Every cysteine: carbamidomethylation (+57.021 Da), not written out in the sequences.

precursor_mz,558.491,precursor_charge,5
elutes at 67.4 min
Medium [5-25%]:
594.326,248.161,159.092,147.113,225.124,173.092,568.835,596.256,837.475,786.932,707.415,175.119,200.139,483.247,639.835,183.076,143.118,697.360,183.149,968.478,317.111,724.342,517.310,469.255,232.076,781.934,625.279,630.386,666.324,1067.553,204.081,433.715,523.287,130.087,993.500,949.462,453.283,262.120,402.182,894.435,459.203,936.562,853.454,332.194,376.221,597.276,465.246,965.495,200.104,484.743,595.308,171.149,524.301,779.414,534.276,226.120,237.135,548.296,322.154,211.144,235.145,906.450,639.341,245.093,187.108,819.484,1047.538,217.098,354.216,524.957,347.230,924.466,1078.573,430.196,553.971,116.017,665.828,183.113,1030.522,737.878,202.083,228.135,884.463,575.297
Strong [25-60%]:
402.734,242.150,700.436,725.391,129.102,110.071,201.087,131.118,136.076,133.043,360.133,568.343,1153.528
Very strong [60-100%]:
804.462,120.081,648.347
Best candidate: LQCVDLHVISNDVCAQVHPQKVTK, confident, 99%
Molecular formula: C119H198N36O37S2; Calculated mass: 2787.4160 Da; Source protein: Prostate-specific antigen (KLK3, P07288); Location: 171-194; Protein's organism: Homo sapiens; Residues whose order the peaks leave open: L1-Q2, V4-H7, S10-V13, C14-Q16, V17-H18, P19-K21
Explained peaks: 648.347 is y11 2+, 242.150 is b2, 700.436 is y6, 129.102 is y1-H2O, 110.071 is immonium H, 133.043 is immonium C(cam), 360.133 is CAQ internal, 248.161 is y2, 147.113 is y1, 225.124 is b2-NH3, 483.247 is b8 2+, 639.835 is y11-NH3 2+, 317.111 is SND internal, 433.715 is b7 2+, 130.087 is y1-NH3, 453.283 is PQKV internal, 402.182 is b3, 459.203 is VCAQ internal, 936.562 is y8, 465.246 is VDLH internal, 965.495 is b8, 524.301 is y9-NH3 2+, 639.341 is y11-H2O 2+, 819.484 is y7-H2O, 354.216 is PQK internal, 347.230 is y3, 1078.573 is b9, 430.196 is ISND internal

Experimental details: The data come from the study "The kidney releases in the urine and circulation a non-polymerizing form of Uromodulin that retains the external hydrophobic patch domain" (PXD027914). Material from Homo sapiens was analysed. Digestion protease: trypsin. Fragmented using HCD.